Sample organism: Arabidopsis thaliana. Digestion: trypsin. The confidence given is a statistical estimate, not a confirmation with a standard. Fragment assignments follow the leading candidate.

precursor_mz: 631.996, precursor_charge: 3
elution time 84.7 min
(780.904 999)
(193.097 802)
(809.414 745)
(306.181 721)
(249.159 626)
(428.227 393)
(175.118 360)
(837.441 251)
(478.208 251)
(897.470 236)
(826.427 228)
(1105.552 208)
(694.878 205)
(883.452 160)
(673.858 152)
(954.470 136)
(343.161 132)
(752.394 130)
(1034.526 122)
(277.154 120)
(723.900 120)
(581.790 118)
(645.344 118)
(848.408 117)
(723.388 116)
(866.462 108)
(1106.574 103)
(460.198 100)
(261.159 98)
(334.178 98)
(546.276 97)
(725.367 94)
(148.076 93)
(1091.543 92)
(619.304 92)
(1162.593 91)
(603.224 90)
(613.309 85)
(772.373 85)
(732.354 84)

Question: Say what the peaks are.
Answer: y1 (175.118) | y7 (826.427) | y8 (897.470) | y9 (1091.543) | y9 2+ (546.276) | y10 (1162.593) | y10 2+ (581.790) | y12 2+ (673.858) | y13 2+ (723.388) | y14 2+ (780.904) | y15 2+ (809.414) | b2 (277.154) | b3 (334.178) | b6 (619.304) | a2 (249.159) | a3 (306.181) | internal GDVA (343.161)

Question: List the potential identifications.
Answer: YLGDVAIAH(cam)ATGAVWHR 0.85

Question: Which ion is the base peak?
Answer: Identity of m/z 780.904: y14 2+ - the last 14 residues (DVAIAHATGAVWHR), charge 2+.

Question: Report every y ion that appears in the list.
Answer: y1, y7, y8, y9, y10, y12, y13, y14 and y15.

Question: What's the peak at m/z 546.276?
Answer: m/z: 546.276 | Ion: y9 2+ | Description: the last 9 residues (HATGAVWHR), charge 2+